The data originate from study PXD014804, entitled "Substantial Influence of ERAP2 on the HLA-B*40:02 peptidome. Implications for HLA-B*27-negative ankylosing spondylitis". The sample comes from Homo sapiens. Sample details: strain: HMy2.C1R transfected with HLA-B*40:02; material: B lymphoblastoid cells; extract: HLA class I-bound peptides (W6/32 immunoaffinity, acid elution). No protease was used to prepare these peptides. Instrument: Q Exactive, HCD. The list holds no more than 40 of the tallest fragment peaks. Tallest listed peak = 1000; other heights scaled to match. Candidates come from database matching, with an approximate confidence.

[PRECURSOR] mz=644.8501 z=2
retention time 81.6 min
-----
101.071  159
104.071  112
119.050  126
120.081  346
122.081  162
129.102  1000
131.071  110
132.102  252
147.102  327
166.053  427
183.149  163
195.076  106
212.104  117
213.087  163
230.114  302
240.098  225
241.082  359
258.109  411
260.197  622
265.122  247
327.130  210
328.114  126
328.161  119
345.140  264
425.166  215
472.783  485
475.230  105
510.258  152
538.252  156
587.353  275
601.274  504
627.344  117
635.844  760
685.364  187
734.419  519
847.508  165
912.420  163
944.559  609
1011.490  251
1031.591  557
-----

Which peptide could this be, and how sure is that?
  QESPLFNNVKL | near certain

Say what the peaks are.
y1: 132.102
y2: 260.197
y5: 587.353
y6: 734.419
y7: 847.508
y8: 944.559
y8++: 472.783
y9: 1031.591
b2: 258.109
b3: 345.140
b2-H2O: 240.098
b2-NH3: 241.082
b3-H2O: 327.130
b3-NH3: 328.114
b4-NH3: 425.166
b5-NH3: 538.252
b8-H2O: 912.420
b9-H2O: 1011.490
a1: 101.071
a2: 230.114
p-H2O++: 635.844
int NNV: 328.161
int FNNV: 475.230
int PLFNNV: 685.364
imm. F: 120.081